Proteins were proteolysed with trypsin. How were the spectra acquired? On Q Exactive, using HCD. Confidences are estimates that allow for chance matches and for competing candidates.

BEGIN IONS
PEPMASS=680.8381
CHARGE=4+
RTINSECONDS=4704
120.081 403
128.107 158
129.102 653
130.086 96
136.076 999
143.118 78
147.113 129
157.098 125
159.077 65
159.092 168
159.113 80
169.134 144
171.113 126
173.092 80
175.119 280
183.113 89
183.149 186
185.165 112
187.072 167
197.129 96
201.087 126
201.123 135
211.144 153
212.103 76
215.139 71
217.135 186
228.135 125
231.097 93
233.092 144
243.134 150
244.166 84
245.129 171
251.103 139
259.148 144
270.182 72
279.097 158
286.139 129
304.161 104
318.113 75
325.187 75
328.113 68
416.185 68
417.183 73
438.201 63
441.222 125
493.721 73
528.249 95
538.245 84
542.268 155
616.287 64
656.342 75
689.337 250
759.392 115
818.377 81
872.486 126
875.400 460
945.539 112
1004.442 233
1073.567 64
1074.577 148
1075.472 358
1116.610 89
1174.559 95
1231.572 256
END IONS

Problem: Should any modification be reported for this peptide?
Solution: No, nothing to report.

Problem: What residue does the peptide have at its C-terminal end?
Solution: R, arginine.

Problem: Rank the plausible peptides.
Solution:
#1 YDTELKPIMGEVIGVAEGEFTHER - near certain

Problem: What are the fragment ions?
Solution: y1 = 175.119, y2 = 304.161, y3 = 441.222, y4 = 542.268, y5 = 689.337, y6 = 818.377, y7 = 875.400, y7++ = 438.201, y8 = 1004.442, y9 = 1075.472, y9++ = 538.245, y10 = 1174.559, y11 = 1231.572, y11++ = 616.287, b2 = 279.097, y8-H2O++ = 493.721, a2 = 251.103, int. GV-CO = 129.102, int. IG-CO = 143.118, int. GV = 157.098, int. GE-CO = 159.077, int. IG = 171.113, int. AE-CO = 173.092, int. PI-CO = 183.149, int. GE = 187.072, int. AE = 201.087, int. PI = 211.144, int. EL-CO = 215.139, int. IM-CO = 217.135, int. GVA = 228.135, int. TE = 231.097, int. EL = 243.134, int. IM = 245.129, int. VIG = 270.182, int. GEV = 286.139, int. MGE = 318.113, int. MGEV = 417.183, int. PIMGE = 528.249, imm. F = 120.081, imm. Y = 136.076

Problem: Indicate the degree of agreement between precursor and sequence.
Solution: Calc. m/z 680.8364, error +2.6 ppm.

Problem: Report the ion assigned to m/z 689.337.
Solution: Peak m/z 689.337 -> y5: the last 5 residues (FTHER), charge 1+.

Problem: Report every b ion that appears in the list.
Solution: b2.